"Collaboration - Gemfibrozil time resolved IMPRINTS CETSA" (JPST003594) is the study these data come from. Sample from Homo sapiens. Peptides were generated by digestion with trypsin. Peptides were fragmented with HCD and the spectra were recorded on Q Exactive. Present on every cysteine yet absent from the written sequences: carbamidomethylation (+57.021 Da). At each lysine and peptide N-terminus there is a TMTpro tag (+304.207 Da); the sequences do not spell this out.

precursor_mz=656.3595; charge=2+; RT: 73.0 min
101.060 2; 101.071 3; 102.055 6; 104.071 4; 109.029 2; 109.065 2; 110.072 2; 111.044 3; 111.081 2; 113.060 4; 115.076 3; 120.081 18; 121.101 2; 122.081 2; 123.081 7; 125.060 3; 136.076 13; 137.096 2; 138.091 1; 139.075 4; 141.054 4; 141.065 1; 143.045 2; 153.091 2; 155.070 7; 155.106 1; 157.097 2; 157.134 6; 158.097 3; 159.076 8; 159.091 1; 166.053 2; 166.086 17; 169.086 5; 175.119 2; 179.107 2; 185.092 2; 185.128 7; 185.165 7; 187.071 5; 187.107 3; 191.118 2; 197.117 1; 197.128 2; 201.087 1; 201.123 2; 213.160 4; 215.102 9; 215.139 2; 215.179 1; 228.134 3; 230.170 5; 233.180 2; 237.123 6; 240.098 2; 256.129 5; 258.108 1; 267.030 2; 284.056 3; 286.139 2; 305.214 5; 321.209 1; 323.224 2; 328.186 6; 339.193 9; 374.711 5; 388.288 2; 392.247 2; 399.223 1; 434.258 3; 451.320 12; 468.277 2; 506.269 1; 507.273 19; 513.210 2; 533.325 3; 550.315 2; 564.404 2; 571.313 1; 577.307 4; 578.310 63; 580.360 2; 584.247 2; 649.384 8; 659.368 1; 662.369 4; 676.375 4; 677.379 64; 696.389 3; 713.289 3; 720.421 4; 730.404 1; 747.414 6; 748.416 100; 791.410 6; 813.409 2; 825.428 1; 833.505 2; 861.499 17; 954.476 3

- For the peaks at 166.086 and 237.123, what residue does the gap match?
  With a residue mass of 71.037, alanine (A) matches the gap of 71.037.

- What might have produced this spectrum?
  SDAVALVDAF [99%]

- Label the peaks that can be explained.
  y1 = 166.086; y2 = 237.123; b1 = 392.247; b2 = 507.273; b3 = 578.310; b4 = 677.379; b5 = 748.416; b6 = 861.499; b4-H2O = 659.368; b5-H2O = 730.404; a3 = 550.315; a4 = 649.384; a5 = 720.421; a6 = 833.505; internal-AL-CO = 157.134; internal-DA-CO = 159.076; internal-AL = 185.128; internal-LV-CO = 185.165; internal-DA = 187.071; internal-VD-CO = 187.107; internal-LV = 213.160; internal-VD = 215.102; internal-DAV = 286.139; internal-LVD = 328.186; internal-ALVD = 399.223; F immonium = 120.081; intact tag = 305.214